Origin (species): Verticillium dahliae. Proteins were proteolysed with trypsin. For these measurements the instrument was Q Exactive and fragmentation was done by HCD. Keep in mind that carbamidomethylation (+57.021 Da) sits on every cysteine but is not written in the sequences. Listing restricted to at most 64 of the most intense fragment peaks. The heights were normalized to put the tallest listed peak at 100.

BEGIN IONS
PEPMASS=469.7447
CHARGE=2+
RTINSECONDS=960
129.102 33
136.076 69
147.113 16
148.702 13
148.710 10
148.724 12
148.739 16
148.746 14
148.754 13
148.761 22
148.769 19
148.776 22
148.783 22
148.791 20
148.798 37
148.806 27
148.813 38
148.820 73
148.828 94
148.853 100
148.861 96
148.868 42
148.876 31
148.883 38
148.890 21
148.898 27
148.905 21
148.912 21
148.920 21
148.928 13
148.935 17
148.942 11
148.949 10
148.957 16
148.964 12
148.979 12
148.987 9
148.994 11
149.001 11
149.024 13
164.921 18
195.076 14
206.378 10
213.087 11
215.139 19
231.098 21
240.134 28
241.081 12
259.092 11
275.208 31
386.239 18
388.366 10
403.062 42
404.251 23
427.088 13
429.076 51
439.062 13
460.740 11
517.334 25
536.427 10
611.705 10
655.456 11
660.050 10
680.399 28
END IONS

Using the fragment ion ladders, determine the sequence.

With a charge of 2+, the precursor at m/z 469.7447 amounts to 937.475 Da as a neutral molecule.

Reading the y ions from the C-terminus, with water plus a proton (19.018) as the start:
y1 147.113: +128.095 = K
y2 275.208: +128.095 = K
y3 404.251: +129.043 = E
y4 517.334: +113.083 = L/I
y5 680.399: +163.065 = Y
MH+ - last y ion: 258.08 = maybe E + E

Result: [258.08 Da]YLEKK, incomplete where a mass is shown. Mass does not tell L from I, so L stands for either.

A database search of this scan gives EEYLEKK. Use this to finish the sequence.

EE accounts for the 258.08 gap (calc. 258.085).
The peptide's calculated mass is 937.476 Da.

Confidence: 0.95
Annotated peaks:
147.113,y1
275.208,y2
404.251,y3
517.334,y4
680.399,y5
259.092,b2
129.102,y1-18
386.239,y3-18
241.081,b2-18
231.098,a2
460.740,precursor-18^2+
136.076,immonium Y